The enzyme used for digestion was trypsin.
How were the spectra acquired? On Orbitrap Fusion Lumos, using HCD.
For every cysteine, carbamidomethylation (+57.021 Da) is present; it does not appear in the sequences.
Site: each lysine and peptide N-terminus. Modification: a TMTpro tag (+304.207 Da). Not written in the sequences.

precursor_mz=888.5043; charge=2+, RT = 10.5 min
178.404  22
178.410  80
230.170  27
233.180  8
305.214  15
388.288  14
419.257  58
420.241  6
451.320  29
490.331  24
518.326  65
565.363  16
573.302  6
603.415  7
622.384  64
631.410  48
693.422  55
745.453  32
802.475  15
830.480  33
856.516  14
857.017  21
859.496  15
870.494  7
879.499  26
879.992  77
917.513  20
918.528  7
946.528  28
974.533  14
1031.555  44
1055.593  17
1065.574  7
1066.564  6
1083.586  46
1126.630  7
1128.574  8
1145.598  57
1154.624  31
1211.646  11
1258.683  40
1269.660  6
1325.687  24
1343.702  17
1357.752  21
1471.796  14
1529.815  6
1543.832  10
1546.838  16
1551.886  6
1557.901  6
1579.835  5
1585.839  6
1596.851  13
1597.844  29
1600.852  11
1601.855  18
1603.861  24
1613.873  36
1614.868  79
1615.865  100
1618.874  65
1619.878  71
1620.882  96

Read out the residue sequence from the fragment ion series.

The precursor, m/z 888.5043 with charge state 2+, has neutral mass 1774.994 Da.

y ions, from the C-terminus, starting at water plus a proton (19.018):
y1 451.320: +432.302 = K(+304.21)
y2 565.363: +114.043 = N
y3 622.384: +57.021 = G
y4 693.422: +71.038 = A
y5 830.480: +137.058 = H
y6 917.513: +87.033 = S
y7 974.533: +57.020 = G
y8 1031.555: +57.022 = G
y9 1145.598: +114.043 = N
y10 1258.683: +113.085 = L/I
y11 1357.752: +99.069 = V
MH+ - last y ion: 418.25 = N with the terminal +304.21

The b ladder begins at 1.007 (a proton) and is read from the N-terminus:
b1 419.257: +418.250 = N with the terminal +304.21
b2 518.326: +99.069 = V
b3 631.410: +113.084 = L/I
b4 745.453: +114.043 = N
b5 802.475: +57.022 = G
b6 859.496: +57.021 = G
b7 946.528: +87.032 = S
b8 1083.586: +137.058 = H
b9 1154.624: +71.038 = A
b10 1211.646: +57.022 = G
b11 1325.687: +114.041 = N
Gap between the last b ion and the whole peptide (MH+, less water): 432.30 = K(+304.21)

The match is NVINGGSHAGNK (calculated mass 1774.994 Da). Note that the steps do not separate L from I.

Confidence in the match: 0.99
Peaks accounted for: 879.992 is precursor-NH3++; 518.326 is b2; 622.384 is y3; 419.257 is b1; 1145.598 is y9; 693.422 is y4; 631.410 is b3; 1083.586 is b8; 1031.555 is y8; 1258.683 is y10; 830.480 is y5; 745.453 is b4; 1154.624 is b9; 451.320 is y1; 946.528 is b7; 879.499 is precursor-H2O++; 490.331 is a2; 1325.687 is b11; 1357.752 is y11; 917.513 is y6; 1055.593 is a8; 565.363 is y2; 859.496 is b6; 305.214 is cleaved tag; 802.475 is b5; 974.533 is y7; 1211.646 is b10; 1128.574 is y9-NH3; 918.528 is a7; 1126.630 is a9; 1065.574 is b8-H2O; 603.415 is a3; 573.302 is y9++; 1066.564 is b8-NH3